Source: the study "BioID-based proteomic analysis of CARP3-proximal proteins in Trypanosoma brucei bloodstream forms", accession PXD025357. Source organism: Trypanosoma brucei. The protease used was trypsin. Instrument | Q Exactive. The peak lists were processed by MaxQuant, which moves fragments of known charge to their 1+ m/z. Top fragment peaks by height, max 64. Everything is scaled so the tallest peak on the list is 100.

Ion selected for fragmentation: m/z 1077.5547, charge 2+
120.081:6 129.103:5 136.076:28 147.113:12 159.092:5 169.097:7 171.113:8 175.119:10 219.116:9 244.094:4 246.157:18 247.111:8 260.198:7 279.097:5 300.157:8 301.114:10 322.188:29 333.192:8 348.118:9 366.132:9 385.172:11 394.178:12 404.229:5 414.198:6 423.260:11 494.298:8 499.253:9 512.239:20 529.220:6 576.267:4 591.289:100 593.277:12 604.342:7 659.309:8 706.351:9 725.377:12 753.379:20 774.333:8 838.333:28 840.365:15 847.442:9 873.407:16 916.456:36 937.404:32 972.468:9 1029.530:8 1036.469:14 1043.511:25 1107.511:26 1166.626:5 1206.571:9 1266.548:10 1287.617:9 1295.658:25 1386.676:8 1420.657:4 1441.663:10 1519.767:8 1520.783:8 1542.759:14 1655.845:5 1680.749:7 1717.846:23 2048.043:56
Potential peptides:
* GELGAALGVVEELPLDPGDFR (prob. 0.99)
Precursor error: -2.6 ppm
Share of listed intensity explained: 27%
Bond coverage: 10 of 20
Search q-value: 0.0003
Precursor neutral mass: 2153.095 Da
Order not fixed by the main ion series: G1-L3, G4-A6, G8-V9, P14-D16, P17-D19
Fragment matches:
imm(F): 120.081
y1: 175.119
b3: 300.157
y2: 322.188
b6: 499.253
y5: 591.289
y8: 916.456
y9: 1029.530
y11: 1287.617
y12: 1386.676
y14: 1542.759
y15: 1655.845